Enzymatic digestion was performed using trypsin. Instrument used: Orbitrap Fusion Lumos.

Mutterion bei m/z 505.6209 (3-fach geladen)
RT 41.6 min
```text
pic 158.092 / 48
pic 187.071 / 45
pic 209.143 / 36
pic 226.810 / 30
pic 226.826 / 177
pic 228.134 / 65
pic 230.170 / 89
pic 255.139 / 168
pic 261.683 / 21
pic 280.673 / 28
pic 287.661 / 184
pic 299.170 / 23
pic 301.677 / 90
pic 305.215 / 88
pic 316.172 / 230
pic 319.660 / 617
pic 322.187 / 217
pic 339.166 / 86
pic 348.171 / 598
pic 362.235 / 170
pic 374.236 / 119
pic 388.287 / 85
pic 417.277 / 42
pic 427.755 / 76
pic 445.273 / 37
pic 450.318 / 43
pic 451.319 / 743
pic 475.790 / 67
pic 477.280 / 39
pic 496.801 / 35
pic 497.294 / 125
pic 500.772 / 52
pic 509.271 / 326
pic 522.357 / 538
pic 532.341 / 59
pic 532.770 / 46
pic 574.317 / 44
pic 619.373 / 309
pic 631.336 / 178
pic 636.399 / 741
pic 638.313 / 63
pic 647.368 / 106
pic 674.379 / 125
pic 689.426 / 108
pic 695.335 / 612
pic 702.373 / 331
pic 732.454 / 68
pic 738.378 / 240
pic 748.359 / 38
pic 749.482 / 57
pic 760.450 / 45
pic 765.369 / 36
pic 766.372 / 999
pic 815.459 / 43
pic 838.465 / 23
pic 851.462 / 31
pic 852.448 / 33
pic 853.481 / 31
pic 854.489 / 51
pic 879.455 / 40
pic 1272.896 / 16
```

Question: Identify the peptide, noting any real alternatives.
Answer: (+304.21)-GM(+15.99)EGAINAK(+304.21)
Confidence: 99%

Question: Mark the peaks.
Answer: 187.071 (int(EG)) | 228.134 (int(IN)) | 261.683 (y2 2+) | 299.170 (int(AIN)) | 305.215 (whole tag) | 362.235 (b1) | 445.273 (b2-CH4SO) | 451.319 (y1) | 509.271 (b2) | 522.357 (y2) | 574.317 (b3-CH4SO) | 619.373 (y3-NH3) | 631.336 (b4-CH4SO) | 636.399 (y3) | 638.313 (b3) | 695.335 (b4) | 702.373 (b5-CH4SO) | 732.454 (y4-NH3) | 738.378 (a5) | 748.359 (b5-H2O) | 749.482 (y4) | 766.372 (b5) | 815.459 (b6-CH4SO) | 851.462 (a6) | 879.455 (b6)